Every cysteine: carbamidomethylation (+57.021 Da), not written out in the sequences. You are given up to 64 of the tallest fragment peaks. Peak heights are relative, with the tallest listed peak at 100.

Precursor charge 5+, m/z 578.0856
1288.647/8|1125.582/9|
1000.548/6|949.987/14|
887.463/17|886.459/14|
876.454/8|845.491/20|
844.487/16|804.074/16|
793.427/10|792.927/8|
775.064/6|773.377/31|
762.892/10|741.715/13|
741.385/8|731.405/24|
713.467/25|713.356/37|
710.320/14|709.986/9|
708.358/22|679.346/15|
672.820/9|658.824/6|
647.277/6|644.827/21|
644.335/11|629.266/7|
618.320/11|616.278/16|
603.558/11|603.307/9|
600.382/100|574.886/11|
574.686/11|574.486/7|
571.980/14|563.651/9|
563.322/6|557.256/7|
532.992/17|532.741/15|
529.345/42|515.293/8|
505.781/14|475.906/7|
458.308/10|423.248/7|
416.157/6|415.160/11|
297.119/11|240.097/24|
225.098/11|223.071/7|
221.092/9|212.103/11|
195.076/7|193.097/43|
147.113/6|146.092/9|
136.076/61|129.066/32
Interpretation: QQGYSTVSHFNIVHYDCHLAAVRLA - 99%
PTMs: only the fixed ones; Mass error: -4.0 ppm; Bonds covered: 16 of 24; Observed mass: 2885.392 Da; Cleavage: one end was not made by the enzyme
Peak annotations: 458.308 [y4], 529.345 [y5], 600.382 [y6], 713.467 [y7], 505.781 [y9 2+], 1125.582 [y10], 1288.647 [y11], 644.827 [y11 2+], 713.356 [y12 2+], 475.906 [y12 3+], 762.892 [y13 2+], 876.454 [y15 2+], 949.987 [y16 2+], 679.346 [y17 3+], 708.358 [y18 3+], 741.385 [y19 3+], 775.064 [y20 3+], 804.074 [y21 3+], 240.097 [b2-NH3], 297.119 [b3-NH3], 647.277 [b6-H2O], 616.278 [b11-H2O 2+], 672.820 [b12-H2O 2+], 574.486 [precursor-H2O 5+], 574.686 [precursor-NH3 5+], 193.097 [int GY-CO], 221.092 [int GY], 225.098 [int SH], 416.157 [int HYD], 136.076 [immonium Y], 574.886 [precursor-NH3 5+ M+1], 741.715 [y19 3+ M+1]

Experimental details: Digest: trypsin. Spectra were acquired by HCD fragmentation; the instrument was Orbitrap Exploris 480.